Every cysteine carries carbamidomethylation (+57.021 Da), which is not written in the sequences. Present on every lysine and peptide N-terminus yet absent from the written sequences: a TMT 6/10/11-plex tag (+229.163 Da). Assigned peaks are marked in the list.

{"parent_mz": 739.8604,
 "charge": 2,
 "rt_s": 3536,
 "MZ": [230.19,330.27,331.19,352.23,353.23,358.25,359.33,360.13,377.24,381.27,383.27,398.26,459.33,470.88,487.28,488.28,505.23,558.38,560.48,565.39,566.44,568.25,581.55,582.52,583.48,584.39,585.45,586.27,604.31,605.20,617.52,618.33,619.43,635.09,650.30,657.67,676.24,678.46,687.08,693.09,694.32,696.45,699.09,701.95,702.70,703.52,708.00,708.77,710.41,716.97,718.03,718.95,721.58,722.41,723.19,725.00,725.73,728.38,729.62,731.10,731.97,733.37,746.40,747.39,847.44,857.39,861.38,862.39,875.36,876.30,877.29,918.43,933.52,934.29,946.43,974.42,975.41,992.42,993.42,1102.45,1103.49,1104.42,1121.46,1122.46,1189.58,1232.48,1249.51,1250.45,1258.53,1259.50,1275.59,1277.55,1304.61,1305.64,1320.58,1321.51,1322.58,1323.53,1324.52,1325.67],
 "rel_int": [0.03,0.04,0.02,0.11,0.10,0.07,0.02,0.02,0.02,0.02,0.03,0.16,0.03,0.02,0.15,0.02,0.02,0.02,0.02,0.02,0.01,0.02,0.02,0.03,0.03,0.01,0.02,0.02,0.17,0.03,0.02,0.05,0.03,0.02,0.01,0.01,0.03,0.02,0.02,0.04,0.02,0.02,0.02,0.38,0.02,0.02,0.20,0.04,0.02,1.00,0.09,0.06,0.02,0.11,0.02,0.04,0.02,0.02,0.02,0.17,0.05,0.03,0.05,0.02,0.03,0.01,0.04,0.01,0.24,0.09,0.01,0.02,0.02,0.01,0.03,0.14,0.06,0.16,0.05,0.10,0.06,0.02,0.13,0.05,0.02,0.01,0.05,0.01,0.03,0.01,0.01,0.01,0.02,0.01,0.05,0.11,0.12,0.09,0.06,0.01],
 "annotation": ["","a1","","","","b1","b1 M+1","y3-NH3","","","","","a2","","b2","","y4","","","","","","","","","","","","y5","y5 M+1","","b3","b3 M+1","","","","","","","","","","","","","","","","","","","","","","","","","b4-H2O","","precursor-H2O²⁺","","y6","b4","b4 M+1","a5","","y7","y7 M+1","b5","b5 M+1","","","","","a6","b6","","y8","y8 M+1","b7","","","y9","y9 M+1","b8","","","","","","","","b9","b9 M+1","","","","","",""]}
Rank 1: QEMQEVQSS[+27.9949]R [likely, 75%] / QEMQEVQS[+27.9949]SR [unlikely, 15%]
Positional isomers that this scan does not fully resolve.
Protein: Heterogeneous nuclear ribonucleoproteins A2/B1 (HNRNPA2B1, P22626)
Protein's organism: Homo sapiens
Precursor neutral mass: 1477.706 Da

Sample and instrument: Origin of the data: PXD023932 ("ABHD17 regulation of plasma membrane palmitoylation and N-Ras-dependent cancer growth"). Sample from Homo sapiens. Experimental condition: strain: OCI-AML3; material: cells. Proteolysis: trypsin. Fragmentation type: CID. Fragment m/z values are accurate only to about 0.5.